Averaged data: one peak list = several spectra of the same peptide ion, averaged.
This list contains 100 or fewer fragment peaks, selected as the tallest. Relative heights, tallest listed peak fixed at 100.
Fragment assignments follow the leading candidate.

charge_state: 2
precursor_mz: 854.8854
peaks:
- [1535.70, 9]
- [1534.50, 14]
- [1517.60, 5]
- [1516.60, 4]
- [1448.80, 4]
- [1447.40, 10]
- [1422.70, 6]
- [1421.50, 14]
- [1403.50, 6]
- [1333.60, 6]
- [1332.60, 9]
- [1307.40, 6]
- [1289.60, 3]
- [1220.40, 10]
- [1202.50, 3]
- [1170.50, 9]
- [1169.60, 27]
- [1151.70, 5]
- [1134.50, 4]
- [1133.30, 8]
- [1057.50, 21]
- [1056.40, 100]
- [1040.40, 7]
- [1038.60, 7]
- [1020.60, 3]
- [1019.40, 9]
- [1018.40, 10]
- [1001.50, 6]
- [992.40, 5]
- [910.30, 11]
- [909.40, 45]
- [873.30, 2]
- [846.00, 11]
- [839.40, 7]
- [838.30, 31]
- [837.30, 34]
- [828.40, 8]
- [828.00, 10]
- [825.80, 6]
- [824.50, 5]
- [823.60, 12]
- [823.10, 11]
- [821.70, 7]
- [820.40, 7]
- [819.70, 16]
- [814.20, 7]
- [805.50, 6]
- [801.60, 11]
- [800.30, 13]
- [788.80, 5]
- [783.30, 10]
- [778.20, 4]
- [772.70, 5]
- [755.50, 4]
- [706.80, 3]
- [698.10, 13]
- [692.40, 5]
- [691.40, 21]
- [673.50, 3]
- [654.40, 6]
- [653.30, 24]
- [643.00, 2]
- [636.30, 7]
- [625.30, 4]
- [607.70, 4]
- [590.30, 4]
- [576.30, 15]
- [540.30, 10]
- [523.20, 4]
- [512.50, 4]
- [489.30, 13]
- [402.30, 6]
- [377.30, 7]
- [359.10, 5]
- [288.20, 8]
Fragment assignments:
* 288.20 = y2
* 402.30 = y3
* 489.30 = y4
* 576.30 = y5
* 691.40 = y6
* 909.40 = y8
* 1056.40 = y9
* 1169.60 = y10
* 1332.60 = y11
* 540.30 = b4
* 653.30 = b5
* 800.30 = b6
* 1018.40 = b8
* 1133.30 = b9
* 1220.40 = b10
* 1307.40 = b11
* 1421.50 = b12
* 1534.50 = b13
* 820.40 = y7-H2O
* 359.10 = b3-H2O
* 523.20 = b4-NH3
* 636.30 = b5-NH3
* 783.30 = b6-NH3
* 1001.50 = b8-NH3
* 1202.50 = b10-H2O
* 1289.60 = b11-H2O
* 1403.50 = b12-H2O
* 1516.60 = b13-H2O
* 1517.60 = b13-NH3
* 625.30 = a5
* 846.00 = p-H2O++
* 654.40 = b5 iso1
* 692.40 = y6 iso1
* 910.30 = y8 iso1
* 1057.50 = y9 iso1
* 1134.50 = b9 iso1
* 1170.50 = y10 iso1
* 1333.60 = y11 iso1
* 1422.70 = b12 iso1
* 1535.70 = b13 iso1
Leading candidate: NFDYIFAM[Oxidation]DSSNLR
Probability: 0.99
Explained intensity: 64%; From protein: Low molecular weight phosphotyrosine protein phosphatase (stp1, P41893); Protein positions: 84-97; Taxon: Schizosaccharomyces pombe

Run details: This sample is of Schizosaccharomyces pombe origin. Ions fragmented via CID. MS2 resolution: low (0.5 m/z tolerance).